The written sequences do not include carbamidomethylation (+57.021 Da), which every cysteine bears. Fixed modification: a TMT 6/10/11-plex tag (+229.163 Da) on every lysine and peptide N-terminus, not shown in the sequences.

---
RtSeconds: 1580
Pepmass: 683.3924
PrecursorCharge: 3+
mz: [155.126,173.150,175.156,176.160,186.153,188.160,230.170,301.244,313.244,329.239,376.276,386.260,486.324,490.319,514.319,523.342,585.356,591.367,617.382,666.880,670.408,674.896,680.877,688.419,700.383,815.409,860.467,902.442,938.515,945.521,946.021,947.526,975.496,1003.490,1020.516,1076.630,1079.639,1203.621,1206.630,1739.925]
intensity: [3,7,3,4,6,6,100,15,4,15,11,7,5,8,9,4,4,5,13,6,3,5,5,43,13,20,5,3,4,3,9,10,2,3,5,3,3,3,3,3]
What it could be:
1) VGQADDSTKPTNK (prob. 0.99)
Modifications: only the fixed ones
Monoisotopic mass: 2047.1518 Da
Cleavages seen: 12 of 12
Protein: Nuclear pore complex protein Nup214 (NUP214, P35658)
Position in protein: 1339-1351
Stretches of unproven order: none
Annotation:
mz,ion
230.170,cleaved tag
301.244,a1
329.239,b1
376.276,y1
386.260,b2
486.324,a3
490.319,y2
514.319,b3
523.342,y5²⁺
585.356,b4
591.367,y3
617.382,y7²⁺
670.408,y4-H2O
674.896,y8²⁺
680.877,b9²⁺
688.419,y4
700.383,b5
815.409,b6
860.467,y12²⁺
902.442,b7
975.496,a8
1003.490,b8

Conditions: Sample species: Homo sapiens. Sample details: run type: fraction series; material: cells; fraction: 4. The sample was digested using trypsin. The peptide ions were fragmented by HCD; the mass spectrometer was Q Exactive HF.